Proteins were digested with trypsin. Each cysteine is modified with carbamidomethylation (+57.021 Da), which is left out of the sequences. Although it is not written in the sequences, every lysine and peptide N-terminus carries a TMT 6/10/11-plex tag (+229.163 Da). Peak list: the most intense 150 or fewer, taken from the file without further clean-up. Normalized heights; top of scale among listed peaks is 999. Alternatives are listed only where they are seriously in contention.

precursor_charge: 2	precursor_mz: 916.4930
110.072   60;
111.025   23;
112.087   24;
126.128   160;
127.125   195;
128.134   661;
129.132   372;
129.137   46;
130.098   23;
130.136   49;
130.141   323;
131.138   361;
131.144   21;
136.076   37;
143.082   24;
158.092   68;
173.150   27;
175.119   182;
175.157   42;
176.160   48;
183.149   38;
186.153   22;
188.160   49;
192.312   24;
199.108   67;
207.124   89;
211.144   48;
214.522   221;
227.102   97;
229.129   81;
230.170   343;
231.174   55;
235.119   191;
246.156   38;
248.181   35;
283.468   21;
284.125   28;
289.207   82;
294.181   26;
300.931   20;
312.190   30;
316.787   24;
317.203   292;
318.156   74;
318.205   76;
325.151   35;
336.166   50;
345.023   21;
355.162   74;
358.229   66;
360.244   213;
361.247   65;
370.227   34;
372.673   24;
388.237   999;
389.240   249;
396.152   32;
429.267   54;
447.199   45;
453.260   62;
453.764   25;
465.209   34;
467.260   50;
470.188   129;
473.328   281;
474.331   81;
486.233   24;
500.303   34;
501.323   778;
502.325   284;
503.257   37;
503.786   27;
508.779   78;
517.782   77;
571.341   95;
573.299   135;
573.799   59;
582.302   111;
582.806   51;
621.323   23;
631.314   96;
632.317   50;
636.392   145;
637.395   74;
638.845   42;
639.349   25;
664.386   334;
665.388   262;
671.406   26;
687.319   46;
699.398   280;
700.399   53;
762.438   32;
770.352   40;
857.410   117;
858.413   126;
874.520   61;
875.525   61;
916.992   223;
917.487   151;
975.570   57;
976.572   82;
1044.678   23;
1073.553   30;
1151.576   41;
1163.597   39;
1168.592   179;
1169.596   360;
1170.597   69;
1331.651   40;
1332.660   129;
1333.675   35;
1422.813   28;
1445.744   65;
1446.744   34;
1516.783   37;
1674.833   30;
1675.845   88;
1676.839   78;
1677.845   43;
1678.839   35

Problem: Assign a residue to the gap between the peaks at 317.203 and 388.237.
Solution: The two peaks differ by 71.034; this matches alanine (A), residue mass 71.037.

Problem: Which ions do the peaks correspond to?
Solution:
mz,ion
175.119,y1
246.156,y2
503.257,y5
631.314,y6
857.410,y8
1168.592,y11
1331.651,y12
317.203,b1
388.237,b2
501.323,b3
664.386,b4
874.520,b6
975.570,b7
158.092,y1-NH3
229.129,y2-NH3
486.233,y5-NH3
1151.576,y11-NH3
370.227,b2-H2O
289.207,a1
360.244,a2
473.328,a3
636.392,a4
143.082,internal AA
183.149,internal PL-CO
199.108,internal TP
211.144,internal PL
227.102,internal PE
294.181,internal PLT-H2O
312.190,internal PLT
355.162,internal PEQ
470.188,internal PEQD
112.087,imm R-NH3
136.076,imm Y
230.170,whole tag
126.128,tag reporter
127.125,tag reporter
128.134,tag reporter
129.132,tag reporter
129.137,tag reporter
130.136,tag reporter
130.141,tag reporter
131.138,tag reporter
131.144,tag reporter
231.174,whole tag+i
318.205,b1+i
361.247,a2+i
389.240,b2+i
474.331,a3+i
502.325,b3+i
632.317,y6+i
637.395,a4+i
665.388,b4+i
858.413,y8+i
875.525,b6+i

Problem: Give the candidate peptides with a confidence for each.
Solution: SAIYPLTPEQDAAAR
Match confidence: very high, 99%
Runners-up: none found

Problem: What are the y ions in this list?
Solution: y1, y2, y5, y6, y8, y11 and y12.

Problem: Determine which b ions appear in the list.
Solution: b1, b2, b3, b4, b6 and b7.